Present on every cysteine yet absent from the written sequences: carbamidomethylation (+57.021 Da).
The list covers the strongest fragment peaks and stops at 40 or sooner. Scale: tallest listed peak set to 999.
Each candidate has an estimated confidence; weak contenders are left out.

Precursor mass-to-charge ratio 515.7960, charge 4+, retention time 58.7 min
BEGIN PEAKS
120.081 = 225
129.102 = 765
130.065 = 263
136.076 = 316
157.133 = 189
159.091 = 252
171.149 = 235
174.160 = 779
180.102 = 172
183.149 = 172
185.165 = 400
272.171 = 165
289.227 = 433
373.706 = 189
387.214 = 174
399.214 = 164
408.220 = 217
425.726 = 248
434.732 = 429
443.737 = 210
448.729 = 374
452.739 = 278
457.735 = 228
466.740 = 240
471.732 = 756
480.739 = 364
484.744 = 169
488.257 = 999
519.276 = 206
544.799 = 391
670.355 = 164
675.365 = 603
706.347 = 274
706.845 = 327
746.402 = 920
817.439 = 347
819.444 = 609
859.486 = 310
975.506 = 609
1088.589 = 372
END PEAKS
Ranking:
1. LM[Oxidation]SRPFGVALLIAGVDKEK (confidence 90%)
Modifications: oxidation on M2
Formula: C93H158N24O26S
Calculated monoisotopic mass: 2059.1500 Da
Precursor mass error: +2.4 ppm
Share of listed intensity explained: 42%
Cleavages seen: 7 of 18
Source protein: Proteasome subunit alpha type (PUP2, Q59PZ1)
Protein positions: 133-151
Order not shown by the fragments: L1-V8, G14-V15, D16-K19
Peak identities:
120.08  imm(F)
129.10  y1-H2O
373.71  y7^2
443.74  b8-H2O^2
452.74  b8^2
488.26  b9^2
519.28  y4
544.80  b10^2
675.37  y6
746.40  y7
859.49  y8
975.51  b9
1088.59  b10

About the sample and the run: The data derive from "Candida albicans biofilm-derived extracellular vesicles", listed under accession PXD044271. Sampled organism(s): Candida albicans. Proteomic identification of proteins carried by extracellular vesicles isolated from 48-h biofilms of Candida albicans, used to study the vesicles' roles in caspofungin tolerance, biofilm detachment and proteolytic activity. The deposited run covers vesicles from strain SC5314. Conditions of this sample: strain: SC5314; material: biofilm-derived extracellular vesicles; medium: RPMI 1640 with HEPES; time: 48 h biofilm growth. Protease used: trypsin. For these measurements the instrument was Q Exactive HF.